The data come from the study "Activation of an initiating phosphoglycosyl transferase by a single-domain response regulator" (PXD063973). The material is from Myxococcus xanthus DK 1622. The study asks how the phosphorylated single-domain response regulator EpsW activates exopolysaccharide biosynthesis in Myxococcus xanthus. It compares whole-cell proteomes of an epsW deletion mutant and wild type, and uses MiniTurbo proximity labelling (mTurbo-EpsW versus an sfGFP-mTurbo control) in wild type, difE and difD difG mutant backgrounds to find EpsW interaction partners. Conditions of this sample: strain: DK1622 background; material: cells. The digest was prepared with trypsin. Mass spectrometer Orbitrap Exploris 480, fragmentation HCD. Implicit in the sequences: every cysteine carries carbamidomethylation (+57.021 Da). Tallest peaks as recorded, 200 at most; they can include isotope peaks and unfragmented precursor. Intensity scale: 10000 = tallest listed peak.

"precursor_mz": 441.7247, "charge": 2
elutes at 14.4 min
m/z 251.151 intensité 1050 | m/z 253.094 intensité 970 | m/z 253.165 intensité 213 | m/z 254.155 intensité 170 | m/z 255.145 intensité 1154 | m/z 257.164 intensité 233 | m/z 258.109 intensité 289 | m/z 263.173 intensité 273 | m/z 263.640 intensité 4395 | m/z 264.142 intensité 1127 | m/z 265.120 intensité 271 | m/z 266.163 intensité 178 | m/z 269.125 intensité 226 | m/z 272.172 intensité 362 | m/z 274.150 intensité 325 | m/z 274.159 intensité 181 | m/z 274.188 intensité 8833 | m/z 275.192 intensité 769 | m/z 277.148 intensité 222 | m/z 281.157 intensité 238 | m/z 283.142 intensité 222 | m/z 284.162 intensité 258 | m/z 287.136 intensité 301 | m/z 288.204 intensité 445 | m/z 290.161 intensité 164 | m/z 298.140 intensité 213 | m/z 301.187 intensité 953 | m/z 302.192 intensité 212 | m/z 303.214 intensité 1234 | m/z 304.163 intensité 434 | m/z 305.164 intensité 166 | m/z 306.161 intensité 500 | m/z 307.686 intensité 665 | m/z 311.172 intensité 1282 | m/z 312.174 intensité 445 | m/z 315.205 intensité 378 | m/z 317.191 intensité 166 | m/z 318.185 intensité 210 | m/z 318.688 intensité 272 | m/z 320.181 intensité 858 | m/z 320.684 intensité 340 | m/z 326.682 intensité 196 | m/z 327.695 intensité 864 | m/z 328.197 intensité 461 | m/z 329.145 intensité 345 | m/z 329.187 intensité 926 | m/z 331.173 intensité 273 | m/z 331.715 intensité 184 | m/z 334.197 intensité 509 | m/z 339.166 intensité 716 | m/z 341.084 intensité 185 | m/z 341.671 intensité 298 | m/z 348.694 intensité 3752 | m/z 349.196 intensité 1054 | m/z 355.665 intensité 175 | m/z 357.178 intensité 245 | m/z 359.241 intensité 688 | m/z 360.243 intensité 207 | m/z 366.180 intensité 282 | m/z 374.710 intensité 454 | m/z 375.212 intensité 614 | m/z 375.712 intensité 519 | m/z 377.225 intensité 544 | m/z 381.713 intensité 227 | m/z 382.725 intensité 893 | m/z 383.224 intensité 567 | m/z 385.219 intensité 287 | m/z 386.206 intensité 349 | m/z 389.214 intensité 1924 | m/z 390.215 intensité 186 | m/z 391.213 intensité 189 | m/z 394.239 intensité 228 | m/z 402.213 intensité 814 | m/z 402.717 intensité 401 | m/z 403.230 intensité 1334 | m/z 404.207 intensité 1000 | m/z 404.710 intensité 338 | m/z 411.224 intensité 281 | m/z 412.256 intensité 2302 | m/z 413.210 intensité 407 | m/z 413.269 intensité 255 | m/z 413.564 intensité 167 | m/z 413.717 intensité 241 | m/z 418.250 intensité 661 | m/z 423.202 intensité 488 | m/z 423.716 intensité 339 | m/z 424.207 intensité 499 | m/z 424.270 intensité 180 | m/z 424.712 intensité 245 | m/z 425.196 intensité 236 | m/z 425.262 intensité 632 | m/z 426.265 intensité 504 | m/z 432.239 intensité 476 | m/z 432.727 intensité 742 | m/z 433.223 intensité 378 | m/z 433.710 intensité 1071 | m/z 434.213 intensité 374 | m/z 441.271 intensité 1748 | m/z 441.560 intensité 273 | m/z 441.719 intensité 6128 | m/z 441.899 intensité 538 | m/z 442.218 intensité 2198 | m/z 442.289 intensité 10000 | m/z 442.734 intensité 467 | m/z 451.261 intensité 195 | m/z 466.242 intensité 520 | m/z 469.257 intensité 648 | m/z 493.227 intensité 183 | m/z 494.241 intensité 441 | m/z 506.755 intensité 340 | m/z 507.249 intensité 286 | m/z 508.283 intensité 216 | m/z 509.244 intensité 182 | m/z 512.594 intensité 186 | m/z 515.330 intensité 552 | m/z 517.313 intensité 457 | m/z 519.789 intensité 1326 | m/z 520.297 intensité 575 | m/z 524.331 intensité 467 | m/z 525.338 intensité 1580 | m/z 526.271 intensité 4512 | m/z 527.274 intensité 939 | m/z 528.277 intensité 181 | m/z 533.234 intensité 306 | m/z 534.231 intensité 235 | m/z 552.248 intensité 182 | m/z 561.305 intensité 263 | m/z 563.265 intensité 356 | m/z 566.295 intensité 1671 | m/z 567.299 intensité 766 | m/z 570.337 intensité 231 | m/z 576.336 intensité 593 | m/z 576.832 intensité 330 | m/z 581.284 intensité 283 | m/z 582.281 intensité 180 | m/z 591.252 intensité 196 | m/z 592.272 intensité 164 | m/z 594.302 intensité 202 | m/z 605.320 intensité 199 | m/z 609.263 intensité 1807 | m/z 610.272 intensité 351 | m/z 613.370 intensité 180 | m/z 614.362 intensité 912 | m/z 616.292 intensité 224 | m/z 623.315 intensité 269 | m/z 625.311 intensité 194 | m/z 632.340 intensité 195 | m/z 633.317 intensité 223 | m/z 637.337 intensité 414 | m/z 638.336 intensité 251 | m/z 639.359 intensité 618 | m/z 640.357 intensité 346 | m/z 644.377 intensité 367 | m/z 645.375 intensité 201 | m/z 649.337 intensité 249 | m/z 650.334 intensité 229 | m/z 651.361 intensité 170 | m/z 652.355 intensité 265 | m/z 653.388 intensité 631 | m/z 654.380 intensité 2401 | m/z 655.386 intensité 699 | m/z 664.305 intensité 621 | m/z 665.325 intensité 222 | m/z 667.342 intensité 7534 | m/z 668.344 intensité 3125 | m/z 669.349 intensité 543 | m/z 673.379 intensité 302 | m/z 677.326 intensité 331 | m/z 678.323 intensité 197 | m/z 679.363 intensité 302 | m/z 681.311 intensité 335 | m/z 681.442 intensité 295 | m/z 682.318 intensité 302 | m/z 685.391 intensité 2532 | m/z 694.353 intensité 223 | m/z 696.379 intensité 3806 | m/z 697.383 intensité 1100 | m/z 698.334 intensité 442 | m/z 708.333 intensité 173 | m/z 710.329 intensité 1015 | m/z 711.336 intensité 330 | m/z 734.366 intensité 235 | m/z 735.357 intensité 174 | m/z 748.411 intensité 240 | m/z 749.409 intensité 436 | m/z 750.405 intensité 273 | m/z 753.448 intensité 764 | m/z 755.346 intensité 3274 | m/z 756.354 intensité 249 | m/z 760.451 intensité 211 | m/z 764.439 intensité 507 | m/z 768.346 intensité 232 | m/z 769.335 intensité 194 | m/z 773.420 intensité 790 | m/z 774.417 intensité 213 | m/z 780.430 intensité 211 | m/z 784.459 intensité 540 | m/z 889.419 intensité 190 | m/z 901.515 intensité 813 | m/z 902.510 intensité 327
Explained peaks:
y2	274.188
y3	389.214
y4	526.271
y4^2	263.640
y5	639.359
y5^2	320.181
y6	696.379
y6^2	348.694
b4	357.178
b5	494.241
b6	609.263
b7	708.333
y2-17	257.164
y4-17	509.244
y7-18^2	404.207
b4-18	339.166
b6-18	591.252
a5	466.242
int(LHD)	366.180
int(GLHD)	423.202
y4^2 13C	264.142
y2 13C	275.192
y5^2 13C	320.684
y6^2 13C	349.196
y3 13C	390.215
y7-18^2 13C	404.710
y4 13C	527.274
y4 13C2	528.277
b6 13C	610.272
y5 13C	640.357
y6 13C	697.383
Call: GEGLHDVR, very high
Modified residues: none; Molecular formula: C36H59N13O13; Theoretical neutral mass: 881.4355 Da; Error: -0.8 ppm; Share of listed intensity explained: 28%; Bonds covered: 6 of 7; From protein: DUF2169 domain-containing protein (MXAN_7132, Q1CWH8); Protein positions: 334-341; Order not fixed by the main ion series: G1-E2